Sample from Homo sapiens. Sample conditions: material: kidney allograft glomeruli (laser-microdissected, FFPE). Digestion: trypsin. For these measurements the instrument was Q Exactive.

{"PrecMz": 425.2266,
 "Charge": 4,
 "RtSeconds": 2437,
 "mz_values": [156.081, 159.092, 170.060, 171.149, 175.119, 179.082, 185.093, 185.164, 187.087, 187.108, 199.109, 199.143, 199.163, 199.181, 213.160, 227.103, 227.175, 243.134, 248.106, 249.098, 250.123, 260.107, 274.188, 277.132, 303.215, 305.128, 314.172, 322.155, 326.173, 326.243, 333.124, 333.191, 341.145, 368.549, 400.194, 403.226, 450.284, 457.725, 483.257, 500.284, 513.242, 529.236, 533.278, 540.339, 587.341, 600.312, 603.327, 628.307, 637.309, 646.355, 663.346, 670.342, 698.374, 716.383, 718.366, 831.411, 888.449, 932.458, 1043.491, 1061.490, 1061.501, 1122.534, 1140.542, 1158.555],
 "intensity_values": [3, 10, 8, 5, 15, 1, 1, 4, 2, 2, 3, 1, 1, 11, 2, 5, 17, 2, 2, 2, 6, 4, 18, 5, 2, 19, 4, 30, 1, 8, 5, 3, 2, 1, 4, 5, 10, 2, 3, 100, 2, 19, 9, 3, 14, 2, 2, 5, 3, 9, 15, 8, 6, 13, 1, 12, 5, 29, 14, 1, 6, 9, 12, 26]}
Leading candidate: LLVVDPETDEHFKR - 0.99
Error: -0.7 ppm | Bonds covered: 11 of 13 | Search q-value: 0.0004 | Order not fixed by the main ion series: V4-D5
Interpreted peaks:
y1 175.119
a2 199.181
b2 227.175
y2 303.215
internal-VVD 314.172
b3 326.243
y3 450.284
y7-18^2 457.725
b5 540.339
y4 587.341
y5-18 698.374
y5 716.383
y6 831.411
y7 932.458
y8-18 1043.491
y8 1061.501
y9-18 1140.542
y9 1158.555